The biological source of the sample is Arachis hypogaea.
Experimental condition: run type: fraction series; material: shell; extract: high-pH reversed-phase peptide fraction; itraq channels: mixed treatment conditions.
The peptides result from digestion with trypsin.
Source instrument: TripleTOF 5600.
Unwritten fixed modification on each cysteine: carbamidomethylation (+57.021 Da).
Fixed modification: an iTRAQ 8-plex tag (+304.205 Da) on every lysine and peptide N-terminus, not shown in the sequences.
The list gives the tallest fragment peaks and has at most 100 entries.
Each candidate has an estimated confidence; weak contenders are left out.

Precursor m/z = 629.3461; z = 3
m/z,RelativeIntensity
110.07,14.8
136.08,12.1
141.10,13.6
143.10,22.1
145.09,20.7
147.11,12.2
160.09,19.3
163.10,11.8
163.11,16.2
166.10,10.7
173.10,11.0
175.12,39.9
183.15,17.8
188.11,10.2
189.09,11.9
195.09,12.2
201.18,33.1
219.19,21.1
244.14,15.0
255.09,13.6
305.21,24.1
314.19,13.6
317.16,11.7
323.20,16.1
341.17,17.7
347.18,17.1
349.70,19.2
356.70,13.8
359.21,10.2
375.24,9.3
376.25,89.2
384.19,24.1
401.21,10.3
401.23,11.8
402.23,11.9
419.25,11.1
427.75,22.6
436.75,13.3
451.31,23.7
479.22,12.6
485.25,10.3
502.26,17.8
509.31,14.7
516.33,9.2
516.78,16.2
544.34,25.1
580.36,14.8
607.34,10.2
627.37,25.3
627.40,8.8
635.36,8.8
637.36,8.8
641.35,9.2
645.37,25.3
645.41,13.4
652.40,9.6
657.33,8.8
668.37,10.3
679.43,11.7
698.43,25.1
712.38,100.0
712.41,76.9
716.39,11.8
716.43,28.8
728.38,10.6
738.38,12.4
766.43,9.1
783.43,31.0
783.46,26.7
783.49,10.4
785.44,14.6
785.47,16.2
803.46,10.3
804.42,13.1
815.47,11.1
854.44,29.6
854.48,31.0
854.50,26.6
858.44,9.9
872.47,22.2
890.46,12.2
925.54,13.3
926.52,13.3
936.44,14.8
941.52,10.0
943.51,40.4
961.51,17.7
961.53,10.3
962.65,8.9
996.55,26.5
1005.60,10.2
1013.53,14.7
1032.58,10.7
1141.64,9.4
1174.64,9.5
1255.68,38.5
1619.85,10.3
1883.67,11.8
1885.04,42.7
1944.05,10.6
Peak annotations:
* 175.12 = y1
* 401.21 = y3
* 502.26 = y4
* 712.41 = y6
* 356.70 = y6²⁺
* 783.43 = y7
* 854.48 = y8
* 996.55 = y10
* 376.25 = b1
* 544.34 = b3
* 716.43 = b5
* 803.46 = b6
* 961.53 = b8
* 1032.58 = b9
* 1174.64 = b11
* 384.19 = y3-NH3
* 627.37 = b4-H2O
* 698.43 = b5-H2O
* 785.44 = b6-H2O
* 872.47 = b7-H2O
* 943.51 = b8-H2O
* 305.21 = tag ion
Matches:
* APATASSAAAAPITPER, probability 99%
Theoretical neutral mass: 1885.0212 Da | Intensity explained: 33% | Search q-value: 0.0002 | From protein: RRM domain-containing protein (Ahy_B05g074493, A0A444YZ31) | Protein positions: 1857-1873 | Taxon: Arachis hypogaea | Measured neutral mass: 1885.016 Da | Residues whose order the peaks leave open: P2-A3, T4-A5, P12-I13, P15-E16